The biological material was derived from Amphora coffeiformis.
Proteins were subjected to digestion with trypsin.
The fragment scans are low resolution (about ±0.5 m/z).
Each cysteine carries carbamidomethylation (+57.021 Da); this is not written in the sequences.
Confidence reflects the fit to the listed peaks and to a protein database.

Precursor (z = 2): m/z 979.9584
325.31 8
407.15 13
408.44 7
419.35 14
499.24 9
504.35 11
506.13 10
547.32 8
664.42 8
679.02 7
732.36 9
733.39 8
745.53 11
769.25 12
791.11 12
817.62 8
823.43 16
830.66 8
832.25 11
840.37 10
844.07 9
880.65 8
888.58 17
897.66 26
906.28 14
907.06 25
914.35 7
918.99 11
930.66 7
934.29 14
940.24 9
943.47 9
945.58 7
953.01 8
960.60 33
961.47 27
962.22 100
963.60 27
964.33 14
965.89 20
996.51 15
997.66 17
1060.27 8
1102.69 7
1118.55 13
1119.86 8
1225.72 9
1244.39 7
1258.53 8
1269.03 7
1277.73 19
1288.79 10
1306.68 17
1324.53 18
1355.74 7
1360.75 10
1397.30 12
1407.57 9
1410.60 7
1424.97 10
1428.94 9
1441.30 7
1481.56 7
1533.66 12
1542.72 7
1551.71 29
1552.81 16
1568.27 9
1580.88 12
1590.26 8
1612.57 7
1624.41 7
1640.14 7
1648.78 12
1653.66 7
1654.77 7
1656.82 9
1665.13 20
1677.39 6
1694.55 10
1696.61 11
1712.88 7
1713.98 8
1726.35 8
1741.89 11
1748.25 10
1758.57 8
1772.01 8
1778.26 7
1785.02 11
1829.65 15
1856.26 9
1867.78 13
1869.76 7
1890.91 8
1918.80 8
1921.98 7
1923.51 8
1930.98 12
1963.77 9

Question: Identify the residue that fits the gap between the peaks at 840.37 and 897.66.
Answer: A gap of 57.29 fits glycine (G), residue mass 57.02.

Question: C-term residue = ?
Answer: Glutamate, written E.

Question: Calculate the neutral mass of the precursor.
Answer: Using (m/z − 1.00728) × 2, the mass is 1957.902 Da.

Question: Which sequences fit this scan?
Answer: TTGSTSFSAGVDNVQVLM[Oxidation]E
Certainty: confident

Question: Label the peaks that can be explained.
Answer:
1551.71	b16
963.60	y8
897.66	b10
1277.73	y12
1324.53	b14
1306.68	b14-H2O
1552.81	b16 isotope
996.51	b11
769.25	b8
840.37	b9
1424.97	y13
1225.72	b13
664.42	b7-H2O
408.44	y3
1102.69	y10-NH3
945.58	y8-H2O

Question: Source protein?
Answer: VWFD domain-containing protein (A0A516EZ45), residues 294 to 312.

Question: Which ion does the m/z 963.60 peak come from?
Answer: At m/z 963.60: y8, corresponding to the last 8 residues (DNVQVLME), charge 1+.